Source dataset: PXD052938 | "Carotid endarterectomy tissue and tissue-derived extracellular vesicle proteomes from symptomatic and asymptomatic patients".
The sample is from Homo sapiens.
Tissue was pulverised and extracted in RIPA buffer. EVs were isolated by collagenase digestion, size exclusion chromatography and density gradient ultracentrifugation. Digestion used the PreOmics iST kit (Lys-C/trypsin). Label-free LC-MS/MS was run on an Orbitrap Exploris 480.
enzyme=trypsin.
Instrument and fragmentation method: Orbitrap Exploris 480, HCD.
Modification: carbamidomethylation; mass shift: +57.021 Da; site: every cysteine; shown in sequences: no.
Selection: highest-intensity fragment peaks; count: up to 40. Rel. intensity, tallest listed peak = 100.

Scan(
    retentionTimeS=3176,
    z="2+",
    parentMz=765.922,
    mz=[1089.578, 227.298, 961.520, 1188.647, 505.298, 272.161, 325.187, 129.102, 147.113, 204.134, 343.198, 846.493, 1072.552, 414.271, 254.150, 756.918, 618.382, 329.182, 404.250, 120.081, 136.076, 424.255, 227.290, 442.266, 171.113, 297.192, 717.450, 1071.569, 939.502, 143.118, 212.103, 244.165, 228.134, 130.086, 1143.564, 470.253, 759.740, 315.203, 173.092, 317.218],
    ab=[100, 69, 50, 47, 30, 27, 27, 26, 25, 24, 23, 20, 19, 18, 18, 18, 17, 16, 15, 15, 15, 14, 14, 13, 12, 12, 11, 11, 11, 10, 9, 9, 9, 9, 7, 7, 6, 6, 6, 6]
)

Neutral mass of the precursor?
First m/z − 1.00728, then × 2: 1529.829 Da.

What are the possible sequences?
LEKAENQ[+0.9840]VLAMRK
Estimated probability: 98%

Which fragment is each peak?
129.102 y1-H2O
130.086 y1-NH3
147.113 y1
329.182 int. EKA
414.271 a4
424.255 b4-H2O
442.266 b4
505.298 y4
618.382 y5
717.450 y6
756.918 prec-H2O^2
846.493 y7
1071.569 y9-H2O
1072.552 y9-NH3
1089.578 y9

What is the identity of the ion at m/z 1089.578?
The peak at m/z 1089.578 comes from y9, that is, the last 9 residues (ENQVLAMRK), charge 1+.

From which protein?
B-cell receptor-associated protein 31 (BCAP31, P51572), residues 202 to 214.

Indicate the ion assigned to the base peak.
For m/z 1089.578, the assignment is y9: the last 9 residues (ENQVLAMRK), charge 1+.

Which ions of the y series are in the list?
y1, y4, y5, y6, y7 and y9.